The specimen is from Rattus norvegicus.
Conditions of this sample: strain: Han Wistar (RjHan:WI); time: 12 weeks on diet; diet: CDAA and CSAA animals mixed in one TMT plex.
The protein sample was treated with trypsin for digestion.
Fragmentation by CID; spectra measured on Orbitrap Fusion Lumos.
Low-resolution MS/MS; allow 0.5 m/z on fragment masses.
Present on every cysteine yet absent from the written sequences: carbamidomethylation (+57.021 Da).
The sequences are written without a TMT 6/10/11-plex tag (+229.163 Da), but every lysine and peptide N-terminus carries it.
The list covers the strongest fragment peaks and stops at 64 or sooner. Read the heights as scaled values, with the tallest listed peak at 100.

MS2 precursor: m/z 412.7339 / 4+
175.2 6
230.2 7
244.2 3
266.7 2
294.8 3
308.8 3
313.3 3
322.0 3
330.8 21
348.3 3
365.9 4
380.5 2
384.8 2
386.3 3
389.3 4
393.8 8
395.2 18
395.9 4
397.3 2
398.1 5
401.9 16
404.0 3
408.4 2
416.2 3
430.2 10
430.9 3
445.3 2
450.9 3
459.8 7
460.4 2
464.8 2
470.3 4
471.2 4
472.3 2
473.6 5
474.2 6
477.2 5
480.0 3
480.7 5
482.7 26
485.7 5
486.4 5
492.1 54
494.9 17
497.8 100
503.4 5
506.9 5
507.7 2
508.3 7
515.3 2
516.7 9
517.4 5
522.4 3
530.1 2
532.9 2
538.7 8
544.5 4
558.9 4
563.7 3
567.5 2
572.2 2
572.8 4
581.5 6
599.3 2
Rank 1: TRENEEQKR
Confidence: high, 99%
Mods: only the fixed ones; Formula: C62[13C]8H120N20[15N]2O23; Monoisotopic mass: 1646.9106 Da; Matched intensity: 28%; Bonds covered: 4 of 8; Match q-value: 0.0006; Protein match: Glutamate dehydrogenase 1, mitochondrial (Glud1, P10860); Position in protein: 91-99; Measured neutral mass: 1646.906 Da
Fragment assignments: 175.2 -> y1, 330.8 -> y3++, 395.2 -> y4++, 430.2 -> b5++, 492.1 -> b8+++, 494.9 -> b6++, 516.7 -> y6++